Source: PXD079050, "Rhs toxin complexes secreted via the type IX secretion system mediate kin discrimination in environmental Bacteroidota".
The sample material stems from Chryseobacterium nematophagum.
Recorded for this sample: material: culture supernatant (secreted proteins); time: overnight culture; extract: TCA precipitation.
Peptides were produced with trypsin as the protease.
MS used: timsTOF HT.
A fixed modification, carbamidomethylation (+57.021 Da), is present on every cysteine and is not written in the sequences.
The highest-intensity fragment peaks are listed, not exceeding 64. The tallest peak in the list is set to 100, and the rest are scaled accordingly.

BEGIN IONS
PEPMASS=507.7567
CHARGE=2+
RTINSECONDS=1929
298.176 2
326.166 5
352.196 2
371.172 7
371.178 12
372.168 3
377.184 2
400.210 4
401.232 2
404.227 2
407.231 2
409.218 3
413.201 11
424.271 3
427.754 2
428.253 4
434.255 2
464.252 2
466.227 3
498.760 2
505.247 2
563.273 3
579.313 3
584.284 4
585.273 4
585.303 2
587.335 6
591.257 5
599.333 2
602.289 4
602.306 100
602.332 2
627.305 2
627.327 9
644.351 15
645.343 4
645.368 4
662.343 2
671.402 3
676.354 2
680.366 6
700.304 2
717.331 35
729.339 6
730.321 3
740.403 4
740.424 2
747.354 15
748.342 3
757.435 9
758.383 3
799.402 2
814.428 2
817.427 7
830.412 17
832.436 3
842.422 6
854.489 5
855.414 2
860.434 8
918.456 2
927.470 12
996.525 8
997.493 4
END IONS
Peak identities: [(505.25, "y4"), (602.31, "y5"), (717.33, "y6"), (830.41, "y7"), (927.47, "y8"), (298.18, "b3"), (413.20, "b4"), (400.21, "y3-H2O"), (585.27, "y5-NH3"), (700.30, "y6-NH3"), (371.17, "internal PSW")]
Potential peptides:
1. SPIDPSWGR - 99%
Modified residues: none
Chemical formula: C45H67N13O14
Calculated monoisotopic mass: 1013.4930 Da
Mass error: +5.7 ppm
Intensity explained: 46%
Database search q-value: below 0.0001
Protein match: Tetratricopeptide repeat protein (D1632_02205, A0A3M7LGY9)
Position in protein: 196-204
Protein's organism: Chryseobacterium nematophagum
Observed mass: 1013.499 Da